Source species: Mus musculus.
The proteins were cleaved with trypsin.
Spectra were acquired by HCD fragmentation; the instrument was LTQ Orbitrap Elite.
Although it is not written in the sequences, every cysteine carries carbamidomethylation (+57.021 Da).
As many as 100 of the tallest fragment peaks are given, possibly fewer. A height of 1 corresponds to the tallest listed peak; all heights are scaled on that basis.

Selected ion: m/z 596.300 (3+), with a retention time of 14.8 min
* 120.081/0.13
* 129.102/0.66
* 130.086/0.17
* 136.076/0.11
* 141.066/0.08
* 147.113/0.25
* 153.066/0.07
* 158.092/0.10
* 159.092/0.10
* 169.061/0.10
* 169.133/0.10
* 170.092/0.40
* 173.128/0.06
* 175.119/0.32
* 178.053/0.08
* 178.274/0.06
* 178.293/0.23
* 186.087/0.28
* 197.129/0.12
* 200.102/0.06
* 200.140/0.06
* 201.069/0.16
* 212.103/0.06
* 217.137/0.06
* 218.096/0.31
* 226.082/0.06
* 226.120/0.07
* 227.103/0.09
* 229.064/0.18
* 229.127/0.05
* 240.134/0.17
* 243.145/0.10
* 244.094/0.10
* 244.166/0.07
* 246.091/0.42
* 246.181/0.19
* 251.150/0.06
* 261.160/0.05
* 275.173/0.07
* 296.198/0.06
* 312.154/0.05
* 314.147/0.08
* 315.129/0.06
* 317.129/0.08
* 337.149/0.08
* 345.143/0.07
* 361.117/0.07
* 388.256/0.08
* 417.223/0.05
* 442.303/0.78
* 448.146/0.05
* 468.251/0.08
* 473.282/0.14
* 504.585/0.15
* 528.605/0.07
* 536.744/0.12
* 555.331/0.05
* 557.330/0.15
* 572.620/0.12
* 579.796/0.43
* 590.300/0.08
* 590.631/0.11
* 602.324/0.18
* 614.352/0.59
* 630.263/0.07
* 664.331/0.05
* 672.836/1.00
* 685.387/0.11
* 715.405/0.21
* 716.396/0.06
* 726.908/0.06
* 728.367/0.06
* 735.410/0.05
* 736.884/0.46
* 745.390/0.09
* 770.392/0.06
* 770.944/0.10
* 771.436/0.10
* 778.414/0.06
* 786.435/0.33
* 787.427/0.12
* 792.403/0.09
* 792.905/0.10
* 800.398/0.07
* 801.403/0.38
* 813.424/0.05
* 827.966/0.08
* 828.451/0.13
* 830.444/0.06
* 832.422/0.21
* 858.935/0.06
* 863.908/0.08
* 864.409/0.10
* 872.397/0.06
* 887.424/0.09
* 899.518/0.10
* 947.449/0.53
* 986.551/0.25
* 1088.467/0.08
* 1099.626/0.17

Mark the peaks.
175.119 [y1]; 473.282 [y4]; 602.324 [y5]; 715.405 [y6]; 830.444 [y7]; 579.796 [y10²⁺]; 672.836 [y11²⁺]; 736.884 [y12²⁺]; 801.403 [y13²⁺]; 572.620 [y14³⁺]; 186.087 [b2]; 315.129 [b3]; 536.744 [b9²⁺]; 229.127 [y2-NH3]; 728.367 [y12-NH3²⁺]; 792.403 [y13-H2O²⁺]; 169.061 [b2-NH3]; 158.092 [a2]; 590.300 [parent-H2O³⁺]; 159.092 [immonium W]; 590.631 [parent-H2O³⁺ M+1]; 792.905 [y13-H2O²⁺ M+1]

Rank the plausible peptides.
ANEKWGRDDIENIAR [99%]
Probable second peptide in the scan: MNAQNKLSLTQDPVVK [z=3] - 147.113 [y1]; 246.091 [b2]; 246.181 [y2]; 317.129 [b3]; 442.303 [y4]; 557.330 [y5]; 685.387 [y6]; 786.435 [y7]; 899.518 [y8]; 986.551 [y9]